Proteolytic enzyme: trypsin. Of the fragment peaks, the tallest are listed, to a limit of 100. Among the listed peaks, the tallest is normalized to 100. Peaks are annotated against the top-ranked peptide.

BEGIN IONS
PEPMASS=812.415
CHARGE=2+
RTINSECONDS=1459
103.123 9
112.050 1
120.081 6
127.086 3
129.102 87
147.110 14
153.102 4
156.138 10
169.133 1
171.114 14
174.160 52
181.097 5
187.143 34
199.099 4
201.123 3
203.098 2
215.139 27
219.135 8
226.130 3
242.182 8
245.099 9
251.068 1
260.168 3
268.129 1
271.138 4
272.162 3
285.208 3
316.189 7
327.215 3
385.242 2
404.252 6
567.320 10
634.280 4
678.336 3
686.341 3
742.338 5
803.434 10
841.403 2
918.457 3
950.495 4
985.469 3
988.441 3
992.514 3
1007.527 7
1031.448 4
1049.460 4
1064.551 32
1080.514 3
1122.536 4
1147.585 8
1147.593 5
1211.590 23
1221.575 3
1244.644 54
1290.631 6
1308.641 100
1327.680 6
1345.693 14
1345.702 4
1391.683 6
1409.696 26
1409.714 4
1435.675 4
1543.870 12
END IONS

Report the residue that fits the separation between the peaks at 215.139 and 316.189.
Measured gap 101.050 versus residue mass 101.048: a match to threonine (T).

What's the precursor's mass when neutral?
1622.815 Da = 2 × (m/z − 1.00728).

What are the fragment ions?
404.252 is y4, 567.320 is y5, 803.434 is y7, 950.495 is y8, 1007.527 is y9, 1064.551 is y10, 1211.590 is y11, 1308.641 is y12, 1409.696 is y13, 215.139 is b2, 316.189 is b3, 129.102 is y1-H2O, 1147.593 is y11-CH4SO, 1244.644 is y12-CH4SO, 1290.631 is y12-H2O, 1345.693 is y13-CH4SO, 1391.683 is y13-H2O, 187.143 is a2, 201.123 is SI internal, 120.081 is imm F

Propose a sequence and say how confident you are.
TITPM(ox)GGFVHYGSIK - high